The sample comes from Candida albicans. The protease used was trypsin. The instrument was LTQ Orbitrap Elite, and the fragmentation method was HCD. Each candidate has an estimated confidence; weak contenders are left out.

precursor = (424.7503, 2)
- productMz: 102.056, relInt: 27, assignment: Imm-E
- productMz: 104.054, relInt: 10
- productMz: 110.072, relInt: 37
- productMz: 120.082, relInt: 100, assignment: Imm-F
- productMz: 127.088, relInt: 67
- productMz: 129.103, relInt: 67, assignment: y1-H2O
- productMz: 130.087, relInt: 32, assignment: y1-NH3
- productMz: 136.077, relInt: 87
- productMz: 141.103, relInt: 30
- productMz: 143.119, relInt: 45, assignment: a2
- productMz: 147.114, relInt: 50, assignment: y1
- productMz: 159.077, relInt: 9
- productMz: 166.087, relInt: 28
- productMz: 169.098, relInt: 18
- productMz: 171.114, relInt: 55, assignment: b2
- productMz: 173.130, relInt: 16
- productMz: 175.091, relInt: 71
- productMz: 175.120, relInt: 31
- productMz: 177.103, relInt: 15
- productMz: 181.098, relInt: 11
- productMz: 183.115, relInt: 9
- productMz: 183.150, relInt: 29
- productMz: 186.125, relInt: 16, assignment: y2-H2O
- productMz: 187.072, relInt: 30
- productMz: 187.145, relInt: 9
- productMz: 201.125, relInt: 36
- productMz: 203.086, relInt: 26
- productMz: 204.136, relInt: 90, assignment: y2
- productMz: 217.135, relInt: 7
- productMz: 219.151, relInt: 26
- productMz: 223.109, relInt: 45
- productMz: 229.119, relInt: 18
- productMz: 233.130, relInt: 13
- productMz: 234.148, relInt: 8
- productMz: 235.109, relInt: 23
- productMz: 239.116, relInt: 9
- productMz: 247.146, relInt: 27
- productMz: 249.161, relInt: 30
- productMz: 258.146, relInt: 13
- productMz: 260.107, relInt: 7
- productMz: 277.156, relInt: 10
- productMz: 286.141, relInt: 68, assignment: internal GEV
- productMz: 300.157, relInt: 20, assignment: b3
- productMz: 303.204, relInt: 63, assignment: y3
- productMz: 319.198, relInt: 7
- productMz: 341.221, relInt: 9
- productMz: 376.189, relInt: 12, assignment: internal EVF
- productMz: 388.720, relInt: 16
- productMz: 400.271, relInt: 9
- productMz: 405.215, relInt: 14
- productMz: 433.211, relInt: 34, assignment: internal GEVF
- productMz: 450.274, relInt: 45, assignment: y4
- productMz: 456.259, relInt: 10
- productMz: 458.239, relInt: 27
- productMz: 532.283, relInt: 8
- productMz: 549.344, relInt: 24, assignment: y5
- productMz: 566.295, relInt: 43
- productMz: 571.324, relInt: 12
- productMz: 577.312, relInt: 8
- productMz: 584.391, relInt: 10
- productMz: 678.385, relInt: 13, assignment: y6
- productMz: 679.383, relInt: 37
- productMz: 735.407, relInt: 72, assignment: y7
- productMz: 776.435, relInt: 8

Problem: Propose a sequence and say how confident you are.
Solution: LGEVFVGK
Confidence: firm, 99%
Competing matches: nothing close